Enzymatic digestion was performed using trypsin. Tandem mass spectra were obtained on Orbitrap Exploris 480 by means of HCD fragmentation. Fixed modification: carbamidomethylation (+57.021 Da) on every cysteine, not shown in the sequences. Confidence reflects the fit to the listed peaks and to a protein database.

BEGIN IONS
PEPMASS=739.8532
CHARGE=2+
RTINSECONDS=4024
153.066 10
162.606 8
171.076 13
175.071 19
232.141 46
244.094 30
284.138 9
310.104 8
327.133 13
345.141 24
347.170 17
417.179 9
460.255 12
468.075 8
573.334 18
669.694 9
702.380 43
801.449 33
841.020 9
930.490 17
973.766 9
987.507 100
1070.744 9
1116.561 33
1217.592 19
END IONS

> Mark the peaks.
mz,ion
232.141,y2
347.170,y3
460.255,y4
573.334,y5
702.380,y6
801.449,y7
930.490,y8
987.507,y9
1116.561,y10
1217.592,y11
175.071,b2
244.094,b3-H2O
345.141,b4-H2O

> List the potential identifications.
SSSTEGEVELLDGR (confidence 99%)

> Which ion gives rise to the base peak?
The peak at m/z 987.507 belongs to y9, i.e. the last 9 residues (GEVELLDGR), charge 1+.